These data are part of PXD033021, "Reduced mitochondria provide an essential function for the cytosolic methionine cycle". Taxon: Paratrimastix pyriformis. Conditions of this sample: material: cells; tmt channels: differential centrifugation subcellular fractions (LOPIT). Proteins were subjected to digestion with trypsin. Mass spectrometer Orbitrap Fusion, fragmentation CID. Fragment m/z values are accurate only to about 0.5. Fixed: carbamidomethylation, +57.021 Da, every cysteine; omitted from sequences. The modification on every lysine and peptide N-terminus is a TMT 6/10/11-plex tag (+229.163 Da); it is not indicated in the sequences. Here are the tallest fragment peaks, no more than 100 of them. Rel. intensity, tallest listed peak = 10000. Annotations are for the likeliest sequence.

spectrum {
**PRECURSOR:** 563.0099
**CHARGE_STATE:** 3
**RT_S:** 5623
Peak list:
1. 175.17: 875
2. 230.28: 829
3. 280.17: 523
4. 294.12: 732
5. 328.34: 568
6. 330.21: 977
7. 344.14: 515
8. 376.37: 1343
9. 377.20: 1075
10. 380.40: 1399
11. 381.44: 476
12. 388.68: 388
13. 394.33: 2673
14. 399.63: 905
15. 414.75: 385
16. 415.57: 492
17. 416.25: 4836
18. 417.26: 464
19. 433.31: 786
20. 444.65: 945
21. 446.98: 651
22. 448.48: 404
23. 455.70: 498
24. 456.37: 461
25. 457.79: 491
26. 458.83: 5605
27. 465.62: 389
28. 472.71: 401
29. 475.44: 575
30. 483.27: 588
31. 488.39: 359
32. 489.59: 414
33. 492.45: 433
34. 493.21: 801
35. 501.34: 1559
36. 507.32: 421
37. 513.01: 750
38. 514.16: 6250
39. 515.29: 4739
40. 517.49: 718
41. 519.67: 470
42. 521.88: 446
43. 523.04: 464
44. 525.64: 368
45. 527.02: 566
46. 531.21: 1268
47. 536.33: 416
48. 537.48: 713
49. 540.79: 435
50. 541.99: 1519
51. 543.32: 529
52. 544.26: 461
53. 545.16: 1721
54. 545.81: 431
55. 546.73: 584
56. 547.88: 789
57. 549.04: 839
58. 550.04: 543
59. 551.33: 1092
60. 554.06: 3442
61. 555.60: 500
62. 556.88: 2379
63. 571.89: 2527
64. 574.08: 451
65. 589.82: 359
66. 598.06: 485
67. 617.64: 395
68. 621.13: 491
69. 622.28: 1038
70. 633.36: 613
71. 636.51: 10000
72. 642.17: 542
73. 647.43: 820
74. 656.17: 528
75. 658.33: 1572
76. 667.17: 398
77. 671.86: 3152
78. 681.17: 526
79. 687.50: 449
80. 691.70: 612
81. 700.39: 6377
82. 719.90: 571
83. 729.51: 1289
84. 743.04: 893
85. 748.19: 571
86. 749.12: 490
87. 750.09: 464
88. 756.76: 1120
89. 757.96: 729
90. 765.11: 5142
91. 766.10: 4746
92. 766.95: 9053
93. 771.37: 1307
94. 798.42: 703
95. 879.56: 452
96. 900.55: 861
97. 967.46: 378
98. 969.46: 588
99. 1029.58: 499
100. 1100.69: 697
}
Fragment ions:
y1 +R 175.17
y4 +AGL 416.25
y5 +E 545.16
y7 +IL 771.37
y8 +E 900.55
b3 2+ +KAE 394.33
b4 2+ +E 458.83
b6 2+ +IL 571.89
b7 2+ +E 636.51
b8 2+ +A 671.86
b9 2+ +G 700.39
b10 2+ +L 756.76
y6 or b2 658.33
precursor-H2O 3+ 556.88
y4 isotope 417.26
Ranking:
- KAEEILEAGLR: almost certain, 99%
Chemical formula: C69[13C]8H133N17[15N]2O22
Calculated monoisotopic mass: 1686.0082 Da
Matched intensity: 35%
Cleavages seen: 7 of 10
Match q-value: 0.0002
Observed mass: 1686.008 Da